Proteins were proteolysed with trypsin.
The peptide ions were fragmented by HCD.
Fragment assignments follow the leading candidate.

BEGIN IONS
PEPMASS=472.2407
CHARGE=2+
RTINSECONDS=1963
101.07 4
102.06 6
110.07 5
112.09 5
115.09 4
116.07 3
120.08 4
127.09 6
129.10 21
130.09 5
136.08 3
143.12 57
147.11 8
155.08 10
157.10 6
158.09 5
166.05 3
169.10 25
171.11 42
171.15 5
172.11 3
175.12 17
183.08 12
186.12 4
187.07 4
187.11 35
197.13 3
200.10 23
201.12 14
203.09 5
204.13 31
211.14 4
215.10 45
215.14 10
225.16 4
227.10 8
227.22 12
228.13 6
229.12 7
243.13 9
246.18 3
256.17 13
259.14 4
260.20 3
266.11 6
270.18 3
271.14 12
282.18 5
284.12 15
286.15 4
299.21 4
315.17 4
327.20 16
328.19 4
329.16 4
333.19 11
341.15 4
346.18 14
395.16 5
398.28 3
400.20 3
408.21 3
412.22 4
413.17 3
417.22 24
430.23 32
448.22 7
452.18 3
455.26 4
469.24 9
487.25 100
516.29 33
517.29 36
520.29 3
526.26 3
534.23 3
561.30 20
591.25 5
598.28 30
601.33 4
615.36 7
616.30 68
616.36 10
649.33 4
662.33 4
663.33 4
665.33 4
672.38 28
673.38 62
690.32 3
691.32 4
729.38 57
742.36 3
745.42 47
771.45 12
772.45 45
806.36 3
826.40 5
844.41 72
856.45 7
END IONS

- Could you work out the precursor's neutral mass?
  It is 942.467 Da, since (m/z − 1.00728) × 2 gives that value.

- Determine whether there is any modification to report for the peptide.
  The answer is no.

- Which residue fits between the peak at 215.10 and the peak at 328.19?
  Here the gap is 113.09, a match for leucine or isoleucine (L/I) with its residue mass of 113.08.

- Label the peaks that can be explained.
  * 147.11 = y1 +K
* 204.13 = y2 +G
* 430.23 = y4 +PE
* 487.25 = y5 +G
* 616.30 = y6 +E
* 729.38 = y7 +I
* 844.41 = y8 +D
* 215.10 = b2 +VD
* 328.19 = b3 +I
* 129.10 = y1-H2O
* 130.09 = y1-NH3
* 186.12 = y2-H2O
* 315.17 = y3-H2O
* 412.22 = y4-H2O
* 469.24 = y5-H2O
* 598.28 = y6-H2O
* 826.40 = y8-H2O
* 187.11 = a2
* 266.11 = internal EGP-H2O
* 284.12 = internal EGP
* 341.15 = internal GPEG
* 413.17 = internal EGPE
* 102.06 = imm E

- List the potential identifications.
  VDIEGPEGK (0.99)
Further peaks fit a co-eluting peptide: AVVGVVAGGGR, charge 2, m/z 471.28; its peaks: b2 171.11, y1 175.12, b3 270.18, b4 327.20, y4 346.18, y5 417.22, y6 516.29, y7 615.36, y8 672.38, y9 771.45